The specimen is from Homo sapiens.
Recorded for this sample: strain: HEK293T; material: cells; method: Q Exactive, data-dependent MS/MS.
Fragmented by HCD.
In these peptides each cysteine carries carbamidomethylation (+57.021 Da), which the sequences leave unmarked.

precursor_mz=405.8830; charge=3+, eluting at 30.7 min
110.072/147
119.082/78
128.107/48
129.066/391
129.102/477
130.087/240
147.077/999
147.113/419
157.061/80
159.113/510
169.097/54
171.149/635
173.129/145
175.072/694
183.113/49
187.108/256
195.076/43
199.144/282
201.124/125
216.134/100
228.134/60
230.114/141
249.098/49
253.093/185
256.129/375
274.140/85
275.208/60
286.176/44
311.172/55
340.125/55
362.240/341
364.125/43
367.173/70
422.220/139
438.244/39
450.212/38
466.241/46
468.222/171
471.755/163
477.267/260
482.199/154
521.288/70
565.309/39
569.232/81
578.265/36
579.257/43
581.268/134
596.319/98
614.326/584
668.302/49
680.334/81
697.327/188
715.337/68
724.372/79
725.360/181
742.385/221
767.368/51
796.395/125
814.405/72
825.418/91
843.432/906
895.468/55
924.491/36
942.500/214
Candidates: {"SSVVTQHDSKK": "firm"}
Elemental formula: C50H86N16O19
Calculated mass: 1214.6255 Da
Protein: Tyrosine--tRNA ligase, cytoplasmic (YARS1, P54577)
Ion assignments: a2 = 147.077 | y7 = 843.432 | b2 = 175.072 | int. VV-CO = 171.149 | y5 = 614.326 | int. SV-CO = 159.113 | y1-H2O = 129.102 | y1 = 147.113 | b3-H2O = 256.129 | y3 = 362.240 | int. VV = 199.144 | y4 = 477.267 | int. SV = 187.108 | y1-NH3 = 130.087 | y6 = 742.385 | y8 = 942.500 | int. HD = 253.093 | y6-NH3 = 725.360 | int. HDSK = 468.222 | y8 2+ = 471.755 | int. TQHD = 482.199 | imm H = 110.072 | int. VT-CO = 173.129 | int. TQ = 230.114 | y7 2+ = 422.220 | int. VT = 201.124 | int. SK = 216.134 | y5-H2O = 596.319 | y7-H2O = 825.418 | b3 = 274.140 | b2-H2O = 157.061 | y6-H2O = 724.372 | int. TQH = 367.173 | y9 2+ = 521.288 | y2 = 275.208 | int. HDS = 340.125 | int. SV-H2O = 169.097 | int. VT-H2O = 183.113 | int. VTQH = 466.241 | int. SVV = 286.176 | y8-H2O = 924.491